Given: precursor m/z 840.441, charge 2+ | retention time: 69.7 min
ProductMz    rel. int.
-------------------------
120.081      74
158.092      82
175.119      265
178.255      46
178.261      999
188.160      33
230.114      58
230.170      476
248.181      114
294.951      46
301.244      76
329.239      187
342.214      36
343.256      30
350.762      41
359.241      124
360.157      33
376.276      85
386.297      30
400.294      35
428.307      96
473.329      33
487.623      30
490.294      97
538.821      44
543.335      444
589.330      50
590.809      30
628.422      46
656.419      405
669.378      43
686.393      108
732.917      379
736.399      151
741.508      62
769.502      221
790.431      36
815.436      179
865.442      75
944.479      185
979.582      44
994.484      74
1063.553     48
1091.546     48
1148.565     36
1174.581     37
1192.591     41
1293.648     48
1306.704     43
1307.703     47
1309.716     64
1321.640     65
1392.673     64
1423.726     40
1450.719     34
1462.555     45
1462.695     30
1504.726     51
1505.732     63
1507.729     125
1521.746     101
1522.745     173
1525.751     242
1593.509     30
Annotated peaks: {"120.081": "immonium F", "158.092": "y1-NH3", "175.119": "y1", "230.170": "intact tag", "342.214": "y3-NH3", "359.241": "y3", "589.330": "y5", "686.393": "b3", "736.399": "y6", "815.436": "b4", "865.442": "y7", "944.479": "b5", "994.484": "y8", "1063.553": "a6", "1091.546": "b6", "1174.581": "b7-H2O", "1192.591": "b7", "1293.648": "a8", "1321.640": "b8", "1392.673": "b9"}
Putative peptide: (+229.16)-DLK(+100.02)EEFTEALR
ID confidence: fairly high
Modifications: a TMT 6/10/11-plex tag on the N-terminus and succinylation on K3
Chemical formula: C71[13C]4H119N16[15N]O26
Cleavages seen: 8 of 10
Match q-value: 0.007
Precursor neutral mass: 1678.867 Da
Order not shown by the fragments: D1-K3

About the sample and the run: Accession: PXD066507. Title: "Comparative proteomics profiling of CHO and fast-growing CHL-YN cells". The biological source of the sample is Cricetulus griseus. Sample conditions: tmt channels: CHO-K1-IgG cells, CHL-YN-IgG cells, lung tissue (triplicates); fraction: 23. Digested with trypsin. Fragmentation by HCD; spectra measured on Orbitrap Fusion Lumos.